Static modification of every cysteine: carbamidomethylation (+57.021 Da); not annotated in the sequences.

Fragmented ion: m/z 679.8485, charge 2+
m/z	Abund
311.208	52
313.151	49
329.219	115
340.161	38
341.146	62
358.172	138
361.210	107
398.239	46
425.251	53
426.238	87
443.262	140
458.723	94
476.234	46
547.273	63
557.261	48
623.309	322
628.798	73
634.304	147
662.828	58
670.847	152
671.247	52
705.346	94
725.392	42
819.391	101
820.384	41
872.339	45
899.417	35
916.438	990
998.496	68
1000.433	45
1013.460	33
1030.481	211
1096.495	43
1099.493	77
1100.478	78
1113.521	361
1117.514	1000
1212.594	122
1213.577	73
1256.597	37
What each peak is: 361.210 = y3 +DVK, 476.234 = y4 +D, 547.273 = y5 +A, 634.304 = y6 +S, 705.346 = y7 +A, 819.391 = y8 +N, 916.438 = y9 +P, 458.723 = y9++, 1030.481 = y10 +N, 1117.514 = y11 +S, 623.309 = y12++ +K, 329.219 = b3 +LKS, 443.262 = b4 +N, 725.392 = b7 +PNA, 998.496 = b10 +SAD, 1113.521 = b11 +D, 557.261 = b11++, 1212.594 = b12 +V, 899.417 = y9-NH3, 1013.460 = y10-NH3, 1100.478 = y11-NH3, 311.208 = b3-H2O, 425.251 = b4-H2O, 426.238 = b4-NH3, 1096.495 = b11-NH3, 670.847 = p-H2O++
ID: LKSNPNASADDVK, probability 99%
Theoretical neutral mass: 1357.6838 Da
Bonds covered: 12 of 12
From protein: Uncharacterized protein (HNV28_20635, A0A7Y4IJZ3)
Residues: 71-83
Species: Myxococcus xanthus
Neutral mass: 1357.682 Da
Peptide ends: one end was not made by the enzyme
Residues the ladder does not order: none

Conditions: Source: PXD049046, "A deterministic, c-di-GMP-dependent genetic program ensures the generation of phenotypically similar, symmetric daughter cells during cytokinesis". The sample analysed here came from Myxococcus xanthus. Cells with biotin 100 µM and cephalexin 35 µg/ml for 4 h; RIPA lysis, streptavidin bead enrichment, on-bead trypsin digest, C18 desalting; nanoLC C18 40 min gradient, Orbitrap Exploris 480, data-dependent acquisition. Sample conditions: material: cells; treatment: biotin 100 µM and cephalexin 35 µg/ml; time: 4 h; medium: 1% CTT liquid medium; extract: streptavidin enrichment of biotinylated proteins, on-bead tryptic digest. Digestion was done with trypsin. The instrument in this experiment was Orbitrap Exploris 480; ions were fragmented by HCD.